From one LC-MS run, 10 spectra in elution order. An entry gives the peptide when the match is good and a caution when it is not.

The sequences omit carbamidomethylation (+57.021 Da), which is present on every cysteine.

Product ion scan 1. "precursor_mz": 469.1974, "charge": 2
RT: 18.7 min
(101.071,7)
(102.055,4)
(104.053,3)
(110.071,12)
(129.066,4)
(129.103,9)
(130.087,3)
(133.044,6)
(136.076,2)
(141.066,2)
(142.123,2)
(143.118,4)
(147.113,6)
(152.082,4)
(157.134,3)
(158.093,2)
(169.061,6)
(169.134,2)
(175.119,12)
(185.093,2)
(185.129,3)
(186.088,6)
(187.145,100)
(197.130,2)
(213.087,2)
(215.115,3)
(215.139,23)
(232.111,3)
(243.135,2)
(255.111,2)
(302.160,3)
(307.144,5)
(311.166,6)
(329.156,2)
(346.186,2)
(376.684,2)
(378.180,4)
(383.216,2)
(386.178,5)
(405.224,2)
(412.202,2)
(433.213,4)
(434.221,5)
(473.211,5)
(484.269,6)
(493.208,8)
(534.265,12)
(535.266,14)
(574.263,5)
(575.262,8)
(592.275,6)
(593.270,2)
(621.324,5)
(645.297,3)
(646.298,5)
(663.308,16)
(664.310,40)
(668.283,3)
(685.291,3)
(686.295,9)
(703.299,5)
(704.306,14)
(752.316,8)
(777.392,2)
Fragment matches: imm. Q (101.071), y1-H2O (129.103), y1-NH3 (130.087), imm. C(cam) (133.044), y1 (147.113), a2 (158.093), b2-NH3 (169.061), b2 (186.088), y2 (307.144), y3 (378.180), y4 (493.208), y5-H2O (574.263), y5 (592.275), y6 (752.316)
First choice: GQCVDACK - probable
Calculated mass: 936.3793 Da | Mass error: +1.0 ppm | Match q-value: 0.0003 | Source protein: Dumpy (692894, A0A8R2QU45)

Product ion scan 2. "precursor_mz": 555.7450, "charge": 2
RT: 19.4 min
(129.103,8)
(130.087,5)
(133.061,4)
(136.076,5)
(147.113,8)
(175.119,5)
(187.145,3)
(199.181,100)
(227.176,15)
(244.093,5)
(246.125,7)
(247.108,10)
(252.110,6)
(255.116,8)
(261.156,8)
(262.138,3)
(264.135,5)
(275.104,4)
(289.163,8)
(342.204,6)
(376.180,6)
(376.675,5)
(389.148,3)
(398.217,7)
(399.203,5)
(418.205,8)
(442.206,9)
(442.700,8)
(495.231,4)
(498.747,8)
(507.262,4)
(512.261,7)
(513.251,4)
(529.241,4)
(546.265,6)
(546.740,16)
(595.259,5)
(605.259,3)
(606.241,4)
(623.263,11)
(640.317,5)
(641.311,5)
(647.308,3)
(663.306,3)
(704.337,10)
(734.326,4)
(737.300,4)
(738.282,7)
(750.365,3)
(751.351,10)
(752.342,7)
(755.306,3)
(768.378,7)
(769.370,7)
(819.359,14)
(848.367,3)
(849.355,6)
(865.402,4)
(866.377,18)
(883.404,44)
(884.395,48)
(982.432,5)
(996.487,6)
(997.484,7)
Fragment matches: imm. Y (136.076), y1 (175.119), a2 (264.135), b2-NH3 (275.104), y3 (289.163), b3-H2O (389.148), y4 (418.205), y5-NH3 (529.241), y5 (546.265), precursor-H2O^2+ (546.740), y6 (647.308), y7 (704.337), y8 (819.359), y9 (982.432)
First choice: QYDGTQEGGR - secure
Calculated mass: 1109.4738 Da | Mass error: +1.5 ppm | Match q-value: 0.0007 | Source protein: Progesterone membrane binding protein (692962, Q2F5N3)
Likely co-fragmented peptide: LIDQQNHNK, 2+, precursor 555.29. Ions: y1 (147.113), b2 (227.176), y2 (261.156), b3 (342.204), y3 (398.217), y4 (512.261), y5 (640.317), y6 (768.378), y7 (883.404), y8 (996.487)

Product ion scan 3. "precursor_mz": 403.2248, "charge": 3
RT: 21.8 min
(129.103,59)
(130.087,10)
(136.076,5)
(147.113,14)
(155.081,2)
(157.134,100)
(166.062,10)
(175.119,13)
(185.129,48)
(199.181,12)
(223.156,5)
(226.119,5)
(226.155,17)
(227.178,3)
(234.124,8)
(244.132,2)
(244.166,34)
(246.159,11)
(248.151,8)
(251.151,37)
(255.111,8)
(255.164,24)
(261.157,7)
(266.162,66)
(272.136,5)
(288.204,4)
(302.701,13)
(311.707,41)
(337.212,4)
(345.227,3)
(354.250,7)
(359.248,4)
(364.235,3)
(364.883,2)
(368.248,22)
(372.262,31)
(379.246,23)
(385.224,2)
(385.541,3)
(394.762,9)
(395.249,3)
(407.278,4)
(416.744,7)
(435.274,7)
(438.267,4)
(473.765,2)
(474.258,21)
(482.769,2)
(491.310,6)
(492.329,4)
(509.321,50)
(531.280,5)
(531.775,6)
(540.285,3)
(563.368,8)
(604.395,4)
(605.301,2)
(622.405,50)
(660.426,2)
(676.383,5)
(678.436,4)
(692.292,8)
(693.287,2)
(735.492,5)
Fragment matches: y1-H2O (129.103), y1-NH3 (130.087), y1 (147.113), y2-NH3 (244.132), b2-NH3 (255.111), y2 (261.157), b2 (272.136), y9^3+ (364.883), b7^2+ (416.744), b8^2+ (474.258), b9^2+ (531.280)
First choice: DRPPRPIDNK - probable
Calculated mass: 1206.6469 Da | Mass error: +4.7 ppm | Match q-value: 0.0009 | Source protein: Uncharacterized protein (A0A8R1WHV7)

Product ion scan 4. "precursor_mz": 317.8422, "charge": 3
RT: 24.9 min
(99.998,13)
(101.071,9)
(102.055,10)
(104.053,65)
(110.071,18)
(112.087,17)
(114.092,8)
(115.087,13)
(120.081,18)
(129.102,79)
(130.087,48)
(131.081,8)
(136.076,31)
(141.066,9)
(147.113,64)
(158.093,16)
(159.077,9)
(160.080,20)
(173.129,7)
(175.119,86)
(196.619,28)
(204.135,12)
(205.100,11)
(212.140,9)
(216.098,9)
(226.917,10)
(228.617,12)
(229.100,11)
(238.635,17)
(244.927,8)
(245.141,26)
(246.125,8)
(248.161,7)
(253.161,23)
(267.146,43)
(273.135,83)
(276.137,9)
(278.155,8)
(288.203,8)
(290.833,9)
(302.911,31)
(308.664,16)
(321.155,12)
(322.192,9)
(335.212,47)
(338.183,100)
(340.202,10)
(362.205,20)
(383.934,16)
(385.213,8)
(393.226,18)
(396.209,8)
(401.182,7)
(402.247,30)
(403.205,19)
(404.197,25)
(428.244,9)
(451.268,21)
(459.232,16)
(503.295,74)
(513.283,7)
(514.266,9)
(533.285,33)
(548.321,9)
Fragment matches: imm. Q (101.071), imm. F (120.081), y1-H2O (129.102), y1-NH3 (130.087), y1 (147.113), b2 (205.100), b3 (276.137), b7^2+ (403.205), b4 (404.197), y4 (548.321)
First choice: GFAQKLCK - uncertain or M[+15.9949]KQPLYR - outside chance
More than one peptide fits the precursor and some of the fragments.

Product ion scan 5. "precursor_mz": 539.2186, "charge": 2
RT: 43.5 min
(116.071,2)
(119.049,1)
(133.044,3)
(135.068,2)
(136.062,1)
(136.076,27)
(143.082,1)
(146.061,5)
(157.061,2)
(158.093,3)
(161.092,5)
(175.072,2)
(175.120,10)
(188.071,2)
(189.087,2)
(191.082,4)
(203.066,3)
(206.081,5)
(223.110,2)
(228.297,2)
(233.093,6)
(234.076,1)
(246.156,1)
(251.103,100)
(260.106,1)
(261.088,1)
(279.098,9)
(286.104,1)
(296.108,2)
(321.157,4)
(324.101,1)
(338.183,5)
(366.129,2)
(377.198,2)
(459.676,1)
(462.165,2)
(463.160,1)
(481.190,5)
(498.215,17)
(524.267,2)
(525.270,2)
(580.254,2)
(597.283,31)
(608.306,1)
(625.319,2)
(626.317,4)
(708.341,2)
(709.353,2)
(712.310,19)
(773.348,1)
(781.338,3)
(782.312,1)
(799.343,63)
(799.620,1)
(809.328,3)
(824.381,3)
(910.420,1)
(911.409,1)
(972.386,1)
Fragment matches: imm. C(cam) (133.044), imm. Y (136.076), y1-NH3 (158.093), int SD-CO (175.072), y1 (175.120), int SD (203.066), a2 (251.103), int VC (260.106), b2-H2O (261.088), b2 (279.098), int CY-CO (296.108), y2-NH3 (321.157), int CY (324.101), y2 (338.183), b3 (366.129), int SDVC (462.165), y3-NH3 (481.190), y3 (498.215), y4-NH3 (580.254), y4 (597.283), y5 (712.310), y6-H2O (781.338), y6-NH3 (782.312), y6 (799.343)
First choice: DYSDVCYR - secure
Calculated mass: 1076.4233 Da | Mass error: -0.6 ppm | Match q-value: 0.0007 | Source protein: beta-glucosidase (692627, Q86D78)

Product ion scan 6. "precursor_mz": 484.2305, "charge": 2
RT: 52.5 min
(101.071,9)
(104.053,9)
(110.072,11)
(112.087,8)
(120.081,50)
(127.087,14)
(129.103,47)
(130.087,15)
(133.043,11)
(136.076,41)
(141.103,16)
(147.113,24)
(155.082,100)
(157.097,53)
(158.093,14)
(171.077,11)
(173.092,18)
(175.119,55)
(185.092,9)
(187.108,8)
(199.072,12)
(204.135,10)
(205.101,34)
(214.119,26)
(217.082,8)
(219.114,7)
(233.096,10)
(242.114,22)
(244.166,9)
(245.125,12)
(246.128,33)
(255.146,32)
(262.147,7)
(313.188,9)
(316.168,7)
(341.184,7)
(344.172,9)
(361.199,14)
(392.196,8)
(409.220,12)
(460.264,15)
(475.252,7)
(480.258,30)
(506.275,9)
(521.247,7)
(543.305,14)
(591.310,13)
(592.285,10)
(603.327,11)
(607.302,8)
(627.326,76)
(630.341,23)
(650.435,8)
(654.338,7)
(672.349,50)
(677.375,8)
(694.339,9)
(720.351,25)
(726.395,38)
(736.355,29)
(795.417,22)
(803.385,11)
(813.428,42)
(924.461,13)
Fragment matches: imm. Q (101.071), imm. M (104.053), imm. R-NH3 (112.087), a1 (133.043), y1-NH3 (158.093), y1 (175.119), a2 (246.128), y5-CH4SO (630.341), y5 (694.339)
First choice: CLQM[+15.9949]MLR - uncertain or CLQMM[+15.9949]LR - outside chance
The fragments leave the site open.
Source protein: ATPase V1 complex subunit H C-terminal domain-containing protein (733031, A0A8R2M4V1)

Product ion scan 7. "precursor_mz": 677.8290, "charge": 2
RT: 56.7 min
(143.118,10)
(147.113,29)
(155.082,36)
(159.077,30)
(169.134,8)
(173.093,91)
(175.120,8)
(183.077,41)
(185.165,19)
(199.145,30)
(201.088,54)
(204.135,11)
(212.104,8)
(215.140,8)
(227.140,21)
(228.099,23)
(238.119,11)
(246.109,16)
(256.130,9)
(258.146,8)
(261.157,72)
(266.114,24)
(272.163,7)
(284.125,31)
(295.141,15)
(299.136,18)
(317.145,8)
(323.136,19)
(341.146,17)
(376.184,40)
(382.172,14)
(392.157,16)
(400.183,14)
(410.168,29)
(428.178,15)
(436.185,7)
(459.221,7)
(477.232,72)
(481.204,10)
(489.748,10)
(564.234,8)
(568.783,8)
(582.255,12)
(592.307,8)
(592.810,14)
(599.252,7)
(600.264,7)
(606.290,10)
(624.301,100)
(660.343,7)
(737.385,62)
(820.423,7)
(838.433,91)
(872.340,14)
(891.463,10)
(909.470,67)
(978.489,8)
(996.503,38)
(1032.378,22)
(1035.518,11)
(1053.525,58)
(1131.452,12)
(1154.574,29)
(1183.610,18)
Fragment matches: y1 (147.113), int TG (159.077), a2 (173.093), b2-H2O (183.077), b2 (201.088), y2 (204.135), int TL (215.140), int TGS-H2O (228.099), int TGS (246.109), y3 (261.157), b3-H2O (284.125), int ATGS (317.145), b4-H2O (341.146), y4 (376.184), b5-H2O (428.178), y5-H2O (459.221), y5 (477.232), y10-H2O^2+ (489.748), y12-H2O^2+ (568.783), b7-H2O (600.264), y6-H2O (606.290), y6 (624.301), y7 (737.385), y8-H2O (820.423), y8 (838.433), y9-H2O (891.463), y9 (909.470), y10-H2O (978.489), y10 (996.503), y11-H2O (1035.518), y11 (1053.525), y12 (1154.574)
First choice: EATGSATLFTDGGK - secure
Calculated mass: 1353.6412 Da | Mass error: +1.6 ppm | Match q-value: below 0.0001 | Source protein: Purple acid phosphatase (A0A8R2AIB5)

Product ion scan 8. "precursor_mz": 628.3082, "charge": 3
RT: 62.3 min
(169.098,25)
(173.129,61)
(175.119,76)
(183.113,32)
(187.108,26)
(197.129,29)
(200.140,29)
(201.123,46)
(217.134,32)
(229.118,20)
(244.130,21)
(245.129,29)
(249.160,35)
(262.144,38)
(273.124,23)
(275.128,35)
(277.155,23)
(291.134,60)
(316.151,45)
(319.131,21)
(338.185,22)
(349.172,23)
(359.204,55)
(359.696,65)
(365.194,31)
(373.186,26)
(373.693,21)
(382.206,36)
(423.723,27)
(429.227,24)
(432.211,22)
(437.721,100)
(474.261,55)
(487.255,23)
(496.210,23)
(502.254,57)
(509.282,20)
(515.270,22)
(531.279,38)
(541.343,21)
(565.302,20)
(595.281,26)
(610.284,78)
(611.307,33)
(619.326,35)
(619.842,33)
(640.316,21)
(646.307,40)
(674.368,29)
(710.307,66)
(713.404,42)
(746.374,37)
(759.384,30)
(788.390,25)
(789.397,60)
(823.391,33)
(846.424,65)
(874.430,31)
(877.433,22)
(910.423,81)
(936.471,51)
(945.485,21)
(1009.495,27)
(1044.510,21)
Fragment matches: a2 (200.140), y2-H2O (244.130), y2 (262.144), int SID (316.151), y3 (349.172), b3 (365.194), int PFQ (373.186), b6^2+ (373.693), y4-CH4SO (432.211), b7^2+ (437.721), a4 (474.261), b8^2+ (487.255), y4 (496.210), b4 (502.254), y5-CH4SO (531.279), y5 (595.281), y6-CH4SO (646.307), y6 (710.307), b6 (746.374), y7 (823.391), y8-CH4SO (846.424), b7 (874.430), y8 (910.423), y9 (1009.495)
First choice: LNHHPFQVSIDVM[+15.9949]SDK - secure
Calculated mass: 1881.9043 Da | Mass error: -0.8 ppm | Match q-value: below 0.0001

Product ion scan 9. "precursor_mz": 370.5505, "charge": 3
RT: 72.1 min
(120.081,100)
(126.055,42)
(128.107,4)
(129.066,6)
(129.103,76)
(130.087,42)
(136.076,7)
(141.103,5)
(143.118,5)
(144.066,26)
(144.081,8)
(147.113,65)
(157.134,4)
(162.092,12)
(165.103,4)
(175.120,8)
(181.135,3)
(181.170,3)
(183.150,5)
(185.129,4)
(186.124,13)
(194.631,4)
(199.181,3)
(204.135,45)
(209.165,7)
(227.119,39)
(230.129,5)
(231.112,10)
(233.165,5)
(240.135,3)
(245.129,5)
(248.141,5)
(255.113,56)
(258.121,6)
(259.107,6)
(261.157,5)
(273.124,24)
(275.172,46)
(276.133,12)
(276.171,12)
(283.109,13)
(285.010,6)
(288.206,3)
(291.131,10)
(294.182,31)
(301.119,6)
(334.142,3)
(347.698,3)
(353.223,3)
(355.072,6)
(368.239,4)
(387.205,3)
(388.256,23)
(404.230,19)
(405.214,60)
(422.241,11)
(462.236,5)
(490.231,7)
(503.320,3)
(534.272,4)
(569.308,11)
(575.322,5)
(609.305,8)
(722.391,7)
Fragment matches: imm. F (120.081), int AG (129.066), y1-H2O (129.103), y1-NH3 (130.087), y1 (147.113), int LA-CO (157.134), int LA (185.129), y2-H2O (186.124), y4^2+ (194.631), y2 (204.135), y3 (275.172), b2 (276.171), int EFG (334.142), y7^2+ (353.223), b3-H2O (387.205), y4 (388.256), b3 (405.214), int KEFG (462.236), b4-H2O (534.272), b5 (609.305), b6 (722.391)
First choice: FKEFGLLAGK - secure
Calculated mass: 1108.6281 Da | Mass error: +1.4 ppm | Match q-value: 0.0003 | Source protein: Scavenger receptor class B member 1 (SCRB8, A0A144IJT2)

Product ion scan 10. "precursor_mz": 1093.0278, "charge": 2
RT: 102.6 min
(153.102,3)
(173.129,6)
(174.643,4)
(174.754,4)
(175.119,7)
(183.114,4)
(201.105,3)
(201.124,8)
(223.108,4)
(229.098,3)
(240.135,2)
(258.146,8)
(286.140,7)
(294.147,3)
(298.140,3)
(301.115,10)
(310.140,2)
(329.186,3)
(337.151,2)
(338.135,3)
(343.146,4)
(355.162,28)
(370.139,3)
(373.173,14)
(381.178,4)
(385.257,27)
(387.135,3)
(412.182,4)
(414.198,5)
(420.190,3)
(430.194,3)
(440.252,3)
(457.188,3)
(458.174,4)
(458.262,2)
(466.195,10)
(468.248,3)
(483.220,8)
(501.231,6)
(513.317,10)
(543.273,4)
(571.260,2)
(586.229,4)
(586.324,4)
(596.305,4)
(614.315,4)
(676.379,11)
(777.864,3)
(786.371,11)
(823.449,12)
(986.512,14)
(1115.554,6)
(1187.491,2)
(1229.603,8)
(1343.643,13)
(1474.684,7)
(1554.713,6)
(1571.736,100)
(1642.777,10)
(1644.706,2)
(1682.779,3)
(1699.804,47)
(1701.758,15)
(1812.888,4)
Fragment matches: int IS-CO (173.129), y1 (175.119), int IS-H2O (183.114), int IS (201.124), a3 (258.146), b3 (286.140), int SIGA (329.186), int PMN (343.146), b4-H2O (355.162), b4 (373.173), y3 (385.257), int PMNN (457.188), b5-H2O (468.248), y4 (513.317), b6 (543.273), int PMNNE (586.229), a7 (586.324), b7-H2O (596.305), b7 (614.315), y5 (676.379), y12-NH3^2+ (777.864), y12^2+ (786.371), y6 (823.449), y7 (986.512), y8 (1115.554), y9 (1229.603), y10 (1343.643), y11 (1474.684), y12-NH3 (1554.713), y12 (1571.736), y13 (1642.777), y14-NH3 (1682.779), y14 (1699.804), y15 (1812.888)
First choice: GDISIGAPMNNEYFYQPLR - secure
Calculated mass: 2184.0310 Da | Mass error: +4.6 ppm | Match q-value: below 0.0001

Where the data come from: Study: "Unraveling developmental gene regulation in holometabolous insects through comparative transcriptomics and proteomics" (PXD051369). The sample comes from Bombyx mori. The sample: material: whole animal; time: pupa, day 3 post-pupation; stage: pupa. Protease for the digest: trypsin. Fragmentation was carried out by HCD, with Orbitrap Exploris 480 as the instrument.